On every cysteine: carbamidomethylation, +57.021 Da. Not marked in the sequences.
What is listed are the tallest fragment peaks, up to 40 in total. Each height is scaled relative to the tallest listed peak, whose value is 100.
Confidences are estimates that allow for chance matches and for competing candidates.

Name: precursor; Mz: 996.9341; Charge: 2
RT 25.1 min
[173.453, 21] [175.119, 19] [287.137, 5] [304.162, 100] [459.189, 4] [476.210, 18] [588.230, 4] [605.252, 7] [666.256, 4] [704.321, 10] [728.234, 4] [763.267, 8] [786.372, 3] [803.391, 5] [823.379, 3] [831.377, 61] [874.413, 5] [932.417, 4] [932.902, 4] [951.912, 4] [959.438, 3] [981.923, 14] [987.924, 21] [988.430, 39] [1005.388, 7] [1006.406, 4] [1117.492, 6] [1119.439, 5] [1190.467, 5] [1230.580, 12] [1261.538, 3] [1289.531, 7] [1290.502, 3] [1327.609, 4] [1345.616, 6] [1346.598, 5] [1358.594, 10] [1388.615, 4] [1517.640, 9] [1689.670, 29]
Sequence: (ac)-SSDCRDLENAVVEGDER
Estimated confidence: 85%
Close rivals: none
Elemental formula: C77H125N25O35S
Measured neutral mass: 1991.854 Da
Residues whose order the peaks leave open: S2-D3, C4-R5, G14-D15
Interpreted peaks: 175.119 -> y1 +R, 304.162 -> y2 +E, 476.210 -> y4 +GD, 605.252 -> y5 +E, 704.321 -> y6 +V, 803.391 -> y7 +V, 874.413 -> y8 +A, 1117.492 -> y10 +EN, 1230.580 -> y11 +L, 1345.616 -> y12 +D, 831.377 -> y14++ +CR, 932.417 -> y16++ +SD, 763.267 -> b6, 1005.388 -> b8 +LE, 1119.439 -> b9 +N, 1190.467 -> b10 +A, 1289.531 -> b11 +V, 1388.615 -> b12 +V, 1517.640 -> b13 +E, 1689.670 -> b15 +GD, 287.137 -> y2-NH3, 459.189 -> y4-NH3, 588.230 -> y5-NH3, 786.372 -> y7-NH3, 1327.609 -> y12-H2O, 1261.538 -> a11, 987.924 -> p-H2O++, 988.430 -> p-NH3++

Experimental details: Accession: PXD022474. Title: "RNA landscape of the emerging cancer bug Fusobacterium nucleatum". Material from Fusobacterium nucleatum subsp. nucleatum ATCC 23726 was analysed. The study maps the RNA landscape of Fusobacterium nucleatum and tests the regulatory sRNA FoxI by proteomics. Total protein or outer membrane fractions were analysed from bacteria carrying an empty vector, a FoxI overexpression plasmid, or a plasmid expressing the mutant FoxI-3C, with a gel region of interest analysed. Recorded for this sample: strain: ATCC 23726. Proteolysis: trypsin. Data were collected with HCD fragmentation on Orbitrap Fusion.